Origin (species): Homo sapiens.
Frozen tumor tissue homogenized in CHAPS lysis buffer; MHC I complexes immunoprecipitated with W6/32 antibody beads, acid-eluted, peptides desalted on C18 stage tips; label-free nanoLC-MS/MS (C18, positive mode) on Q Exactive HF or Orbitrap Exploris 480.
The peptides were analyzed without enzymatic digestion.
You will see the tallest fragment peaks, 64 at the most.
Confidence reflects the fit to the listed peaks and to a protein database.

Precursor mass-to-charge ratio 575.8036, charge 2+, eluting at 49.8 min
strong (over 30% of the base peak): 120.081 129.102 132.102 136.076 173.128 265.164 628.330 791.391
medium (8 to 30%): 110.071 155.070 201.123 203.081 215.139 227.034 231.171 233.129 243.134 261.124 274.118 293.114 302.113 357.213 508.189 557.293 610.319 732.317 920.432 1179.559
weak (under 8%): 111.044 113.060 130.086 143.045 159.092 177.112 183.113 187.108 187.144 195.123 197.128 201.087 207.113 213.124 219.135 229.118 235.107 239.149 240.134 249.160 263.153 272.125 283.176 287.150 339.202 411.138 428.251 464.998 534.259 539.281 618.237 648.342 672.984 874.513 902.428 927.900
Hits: {"KEVAEAYEVL": "99%"}
Calculated monoisotopic mass: 1149.5918 Da; Error: +0.8 ppm; Matched intensity: 37%; Bonds covered: 7 of 9; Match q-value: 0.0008; Order taken from the database: K1-V3
Labelled peaks: y1 (132.102); y2 (231.171); b3 (357.213); b4 (428.251); b5 (557.293); b6 (628.330); b7 (791.391); b8 (920.432); b2-H2O (240.134); b3-H2O (339.202); b5-H2O (539.281); b6-H2O (610.319); b8-H2O (902.428); int. AEA (272.125); Y immonium (136.076)